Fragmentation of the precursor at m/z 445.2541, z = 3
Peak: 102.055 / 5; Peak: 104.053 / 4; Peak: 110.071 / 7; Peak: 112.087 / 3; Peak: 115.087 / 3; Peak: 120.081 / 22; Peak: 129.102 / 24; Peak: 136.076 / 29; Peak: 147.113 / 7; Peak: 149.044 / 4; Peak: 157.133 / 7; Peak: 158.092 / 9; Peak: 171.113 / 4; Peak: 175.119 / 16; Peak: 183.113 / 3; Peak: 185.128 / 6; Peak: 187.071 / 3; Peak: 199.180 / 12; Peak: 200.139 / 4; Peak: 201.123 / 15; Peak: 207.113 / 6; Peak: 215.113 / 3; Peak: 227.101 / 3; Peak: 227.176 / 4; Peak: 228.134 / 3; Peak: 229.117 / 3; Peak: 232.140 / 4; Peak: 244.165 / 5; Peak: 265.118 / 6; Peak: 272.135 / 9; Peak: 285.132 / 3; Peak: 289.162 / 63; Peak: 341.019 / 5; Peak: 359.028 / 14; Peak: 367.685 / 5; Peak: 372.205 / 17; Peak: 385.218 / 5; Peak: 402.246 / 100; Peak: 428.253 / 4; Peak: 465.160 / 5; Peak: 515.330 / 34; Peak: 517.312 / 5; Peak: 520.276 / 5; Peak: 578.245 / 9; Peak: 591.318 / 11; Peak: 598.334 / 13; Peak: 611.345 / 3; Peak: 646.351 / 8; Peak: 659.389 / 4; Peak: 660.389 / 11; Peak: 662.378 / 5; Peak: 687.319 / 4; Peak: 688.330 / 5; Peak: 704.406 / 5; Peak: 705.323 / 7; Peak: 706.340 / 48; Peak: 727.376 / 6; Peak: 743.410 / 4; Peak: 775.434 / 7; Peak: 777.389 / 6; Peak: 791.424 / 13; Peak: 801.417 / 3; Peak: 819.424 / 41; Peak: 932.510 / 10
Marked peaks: 175.12 = y1 +R, 232.14 = y2 +G, 289.16 = y3 +G, 402.25 = y4 +I, 515.33 = y5 +I, 428.25 = b4, 591.32 = b5 +Y, 706.34 = b6 +D, 819.42 = b7 +I, 932.51 = b8 +I, 158.09 = y1-NH3, 215.11 = y2-NH3, 272.14 = y3-NH3, 385.22 = y4-NH3, 688.33 = b6-H2O, 801.42 = b7-H2O, 791.42 = a7, 171.11 = int IG, 187.07 = int GE, 199.18 = int II-CO, 201.12 = int DI-CO, 227.18 = int II, 228.13 = int IGG, 229.12 = int DI, 465.16 = int GEYD, 102.06 = imm(E), 112.09 = imm(R-NH3), 136.08 = imm(Y)
Plausible peptides: {"KIGEYDIIIGGR": 0.99}
Modified residues: none; Mass error: +0.2 ppm; Intensity explained: 65%; Cleavages seen: 8 of 11; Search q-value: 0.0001

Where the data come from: The digest was prepared with trypsin. Mass spectrometer: Orbitrap Exploris 480. Fragmentation method: HCD.